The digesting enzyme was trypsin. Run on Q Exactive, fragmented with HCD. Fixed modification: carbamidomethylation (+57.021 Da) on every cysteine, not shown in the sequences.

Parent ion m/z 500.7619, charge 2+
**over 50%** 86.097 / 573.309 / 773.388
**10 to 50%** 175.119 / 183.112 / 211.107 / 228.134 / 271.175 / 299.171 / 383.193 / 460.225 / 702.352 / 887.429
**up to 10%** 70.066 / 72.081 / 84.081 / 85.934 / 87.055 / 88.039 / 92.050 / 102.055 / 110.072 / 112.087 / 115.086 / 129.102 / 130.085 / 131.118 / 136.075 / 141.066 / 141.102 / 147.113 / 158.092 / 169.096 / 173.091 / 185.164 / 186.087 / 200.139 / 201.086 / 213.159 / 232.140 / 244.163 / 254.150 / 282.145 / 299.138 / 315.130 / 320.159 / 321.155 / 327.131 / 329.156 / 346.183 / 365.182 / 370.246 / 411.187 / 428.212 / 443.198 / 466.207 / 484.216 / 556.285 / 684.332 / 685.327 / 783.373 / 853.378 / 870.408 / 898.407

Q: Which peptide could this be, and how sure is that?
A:
1. LNAEINNGR	near certain

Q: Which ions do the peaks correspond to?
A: y1 175.12, y2 232.14, y3 346.18, y4 460.23, y5 573.31, y6 702.35, y7 773.39, y8 887.43, b2 228.13, b3 299.17, b4 428.21, y1-17 158.09, y3-17 329.16, y4-17 443.20, y5-17 556.29, y6-17 685.33, y8-17 870.41, b2-17 211.11, b3-17 282.15, b4-17 411.19, a2 200.14, a3 271.18, int AE-28 173.09, int NA 186.09, int AE 201.09, int NAE 315.13, immonium L/I 86.10, immonium N 87.06, immonium E 102.06, immonium R-17 112.09

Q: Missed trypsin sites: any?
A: Zero.